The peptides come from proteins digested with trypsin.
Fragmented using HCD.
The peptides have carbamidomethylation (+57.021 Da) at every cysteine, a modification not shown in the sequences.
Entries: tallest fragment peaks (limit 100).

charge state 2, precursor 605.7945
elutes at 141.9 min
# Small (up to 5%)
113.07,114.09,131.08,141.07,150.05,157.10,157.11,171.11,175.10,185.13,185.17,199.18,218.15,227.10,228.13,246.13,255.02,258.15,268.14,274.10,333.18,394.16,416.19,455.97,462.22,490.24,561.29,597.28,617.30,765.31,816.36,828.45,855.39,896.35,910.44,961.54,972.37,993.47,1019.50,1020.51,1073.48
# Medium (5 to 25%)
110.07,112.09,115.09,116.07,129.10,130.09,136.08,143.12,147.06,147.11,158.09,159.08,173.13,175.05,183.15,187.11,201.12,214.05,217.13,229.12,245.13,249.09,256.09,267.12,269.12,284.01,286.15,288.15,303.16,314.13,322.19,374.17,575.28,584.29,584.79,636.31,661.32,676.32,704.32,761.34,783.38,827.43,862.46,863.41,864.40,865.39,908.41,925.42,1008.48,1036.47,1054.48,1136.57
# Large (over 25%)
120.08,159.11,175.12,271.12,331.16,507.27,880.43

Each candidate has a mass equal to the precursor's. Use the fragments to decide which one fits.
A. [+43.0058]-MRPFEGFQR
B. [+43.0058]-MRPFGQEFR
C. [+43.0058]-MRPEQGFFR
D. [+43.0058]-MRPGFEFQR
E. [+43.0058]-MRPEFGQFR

[+43.0058]-MRPFEGFQR (A). Per candidate, the matched b and y ions number 12 for A, 9 for B, 7 for C, 8 for D and 10 for E.

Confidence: confident, 99%
Peak identities: 112.09: R-17 immonium, 120.08: F immonium, 147.06: a1, 157.11: y1-18, 158.09: y1-17, 175.05: b1, 175.12: y1, 217.13: int PF-28, 245.13: int PF, 286.15: y2-17, 303.16: a2, 314.13: b2-17, 331.16: b2, 374.17: int PFE, 490.24: y4-17, 507.27: y4, 575.28: b4, 597.28: precursor-17(2+), 636.31: y5, 676.32: a5, 704.32: b5, 761.34: b6, 783.38: y6, 863.41: y7-17, 880.43: y7, 908.41: b7, 1008.48: a8, 1019.50: y8-17, 1020.51: y8-17 M+1, 1036.47: b8